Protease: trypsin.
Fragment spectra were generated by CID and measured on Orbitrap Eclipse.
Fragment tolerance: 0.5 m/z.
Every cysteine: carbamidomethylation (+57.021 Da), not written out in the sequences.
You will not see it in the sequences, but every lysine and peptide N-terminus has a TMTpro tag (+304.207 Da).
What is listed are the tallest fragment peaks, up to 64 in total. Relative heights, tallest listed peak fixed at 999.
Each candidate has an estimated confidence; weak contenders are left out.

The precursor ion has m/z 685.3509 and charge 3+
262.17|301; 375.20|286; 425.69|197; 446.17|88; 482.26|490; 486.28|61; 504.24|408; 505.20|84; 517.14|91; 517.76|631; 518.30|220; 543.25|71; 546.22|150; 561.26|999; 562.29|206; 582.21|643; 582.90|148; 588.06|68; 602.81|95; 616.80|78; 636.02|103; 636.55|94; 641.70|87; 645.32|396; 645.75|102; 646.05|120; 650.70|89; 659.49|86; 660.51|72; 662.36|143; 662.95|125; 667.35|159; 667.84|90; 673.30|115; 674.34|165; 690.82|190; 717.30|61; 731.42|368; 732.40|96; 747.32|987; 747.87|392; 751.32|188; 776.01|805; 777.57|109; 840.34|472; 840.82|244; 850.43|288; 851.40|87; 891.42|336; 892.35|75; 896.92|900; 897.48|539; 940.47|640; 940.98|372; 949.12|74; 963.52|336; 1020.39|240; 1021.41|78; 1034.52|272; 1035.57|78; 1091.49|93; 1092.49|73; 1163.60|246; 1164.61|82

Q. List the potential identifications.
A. TSEEVLAECGLGELSR
Confidence in the match: 99%

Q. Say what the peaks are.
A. y2 at 262.17, y3 at 375.20, y8++ at 446.17, y4-H2O at 486.28, y4 at 504.24, y4 M+1 at 505.20, y5-H2O at 543.25, y10++ at 546.22, y5 at 561.26, y5 M+1 at 562.29, b8++ at 582.21, y11++ at 602.81, b9++ at 662.36, y6 at 674.34, b10++ at 690.82, y13++ at 717.30, y7 at 731.42, y7 M+1 at 732.40, b11++ at 747.32, b4 at 751.32, b12++ at 776.01, b13++ at 840.34, b5 at 850.43, b5 M+1 at 851.40, y8 at 891.42, y8 M+1 at 892.35, b14++ at 896.92, b15++ at 940.47, b6 at 963.52, y9 at 1020.39, y9 M+1 at 1021.41, b7 at 1034.52, b7 M+1 at 1035.57, y10 at 1091.49, y10 M+1 at 1092.49, b8 at 1163.60, b8 M+1 at 1164.61

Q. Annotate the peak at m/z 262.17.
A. The identity of the m/z 262.17 peak is y2: the last 2 residues (SR), charge 1+.